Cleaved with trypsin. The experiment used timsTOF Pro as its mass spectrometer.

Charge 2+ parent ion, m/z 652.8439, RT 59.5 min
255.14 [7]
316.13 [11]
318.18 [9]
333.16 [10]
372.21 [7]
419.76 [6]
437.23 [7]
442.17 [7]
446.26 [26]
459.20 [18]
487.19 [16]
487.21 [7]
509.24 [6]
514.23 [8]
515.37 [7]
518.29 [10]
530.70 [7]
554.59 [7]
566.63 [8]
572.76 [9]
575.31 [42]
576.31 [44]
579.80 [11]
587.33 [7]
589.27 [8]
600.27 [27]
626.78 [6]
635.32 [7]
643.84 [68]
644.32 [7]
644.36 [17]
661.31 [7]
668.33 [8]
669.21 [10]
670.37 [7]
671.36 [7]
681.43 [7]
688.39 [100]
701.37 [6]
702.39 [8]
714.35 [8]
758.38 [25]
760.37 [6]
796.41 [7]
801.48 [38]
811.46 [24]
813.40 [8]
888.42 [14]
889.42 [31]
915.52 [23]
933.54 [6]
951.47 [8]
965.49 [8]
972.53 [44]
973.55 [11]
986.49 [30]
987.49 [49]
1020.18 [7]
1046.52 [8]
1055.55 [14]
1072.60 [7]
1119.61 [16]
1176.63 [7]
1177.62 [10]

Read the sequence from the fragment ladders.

The precursor has m/z 652.8439 and charge 2+, which gives a neutral mass of 1303.673 Da.

The y ions, taken from the C-terminus, build up from water plus a proton (19.018):
y 446.26: +427.24 = a gap of unknown composition
y 575.31: +129.05 = E
y 688.39: +113.08 = L/I
y 801.48: +113.09 = L/I
y 915.52: +114.04 = N
y 972.53: +57.01 = G
y 1119.61: +147.08 = F
y 1176.63: +57.02 = G
From the last y ion to the intact peptide (MH+): 128.05 = Q

So far the sequence reads QGFGNLLE<gap 427.24>, with masses in place of the unread parts. Any L could be I.

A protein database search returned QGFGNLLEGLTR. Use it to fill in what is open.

427.24: GLTR, 427.254 by calculation
The peptide's calculated mass is 1303.688 Da.

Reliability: 99%
Interpreted peaks:
- b3-NH3, 316.13
- b3, 333.16
- y3-NH3, 372.21
- y4, 446.26
- b5-NH3, 487.19
- y5, 575.31
- y11-H2O++, 579.80
- b6-NH3, 600.27
- p-H2O++, 643.84
- p-NH3++, 644.32
- y6-H2O, 670.37
- y6-NH3, 671.36
- y6, 688.39
- y7, 801.48
- y8, 915.52
- y9, 972.53
- y10, 1119.61
- y11, 1176.63